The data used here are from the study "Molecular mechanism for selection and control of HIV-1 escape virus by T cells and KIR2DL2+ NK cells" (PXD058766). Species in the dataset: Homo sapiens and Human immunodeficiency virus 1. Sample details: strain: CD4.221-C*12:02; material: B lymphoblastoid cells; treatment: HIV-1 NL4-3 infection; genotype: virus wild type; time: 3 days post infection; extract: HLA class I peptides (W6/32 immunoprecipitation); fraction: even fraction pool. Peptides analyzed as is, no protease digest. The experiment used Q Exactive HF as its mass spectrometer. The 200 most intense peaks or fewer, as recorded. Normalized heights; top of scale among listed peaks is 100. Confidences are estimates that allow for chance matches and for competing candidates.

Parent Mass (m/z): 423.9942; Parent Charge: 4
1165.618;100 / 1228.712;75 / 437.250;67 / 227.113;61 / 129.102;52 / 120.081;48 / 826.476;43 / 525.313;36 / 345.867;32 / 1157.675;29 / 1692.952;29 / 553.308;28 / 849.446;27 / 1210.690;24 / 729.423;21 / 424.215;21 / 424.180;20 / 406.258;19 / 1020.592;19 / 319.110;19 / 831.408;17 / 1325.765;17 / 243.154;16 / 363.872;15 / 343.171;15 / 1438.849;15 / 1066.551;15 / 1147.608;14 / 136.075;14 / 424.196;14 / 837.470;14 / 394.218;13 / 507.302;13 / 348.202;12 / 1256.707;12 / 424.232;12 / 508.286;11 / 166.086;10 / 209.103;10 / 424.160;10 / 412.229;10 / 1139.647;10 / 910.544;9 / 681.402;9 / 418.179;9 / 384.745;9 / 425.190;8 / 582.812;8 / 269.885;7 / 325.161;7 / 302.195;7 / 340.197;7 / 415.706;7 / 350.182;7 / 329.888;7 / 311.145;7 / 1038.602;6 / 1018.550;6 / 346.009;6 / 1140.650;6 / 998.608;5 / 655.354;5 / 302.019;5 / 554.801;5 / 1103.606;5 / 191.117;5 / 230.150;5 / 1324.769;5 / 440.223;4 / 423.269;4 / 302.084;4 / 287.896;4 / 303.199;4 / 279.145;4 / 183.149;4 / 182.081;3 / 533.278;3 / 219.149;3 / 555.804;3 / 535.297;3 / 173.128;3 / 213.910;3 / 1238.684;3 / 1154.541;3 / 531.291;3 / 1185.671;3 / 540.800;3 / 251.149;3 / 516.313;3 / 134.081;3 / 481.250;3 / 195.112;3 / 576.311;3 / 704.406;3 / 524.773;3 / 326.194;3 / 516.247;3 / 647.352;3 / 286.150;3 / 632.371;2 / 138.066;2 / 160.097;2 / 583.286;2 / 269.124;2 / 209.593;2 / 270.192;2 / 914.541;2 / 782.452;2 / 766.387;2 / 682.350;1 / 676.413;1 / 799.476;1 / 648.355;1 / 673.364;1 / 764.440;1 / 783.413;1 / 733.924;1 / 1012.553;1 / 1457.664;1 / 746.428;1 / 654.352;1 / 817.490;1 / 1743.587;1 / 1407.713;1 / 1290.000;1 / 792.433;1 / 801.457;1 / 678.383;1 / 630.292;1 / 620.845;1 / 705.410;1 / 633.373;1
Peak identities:
ion	m/z
y2 +HA	227.113
y3 +I	340.197
y4 +P	437.250
y5 +A	508.286
y6 +F	655.354
y7 +Q	783.413
y9 +TK	1012.553
y13^2+	704.406
b2 +ER	286.150
b3 +G	343.171
b4 +P	440.223
b5 +I	553.308
b6 +K	681.402
b7 +T	782.452
b8 +K	910.544
b9 +Q	1038.602
b10 +F	1185.671
b11 +A	1256.707
b13^2+ +PI	733.924
y2-18	209.103
y7-17	766.387
b2-17	269.124
b3-18	325.161
b7-18	764.440
b9-18	1020.592
a4	412.229
a5	525.313
a10	1157.675
a11	1228.712
p	1692.952
PIH internal	348.202
imm. F	120.081
ID: ERGPIKTKQFAPIHA [0.99]
Modified residues: none; Chemical formula: C77H125N23O20; Calculated monoisotopic mass: 1691.9471 Da; Error: +0.3 ppm; Intensity explained: 39%; Taxon: Homo sapiens; Measured neutral mass: 1691.948 Da; Residues the ladder does not order: E1-R2, H14-A15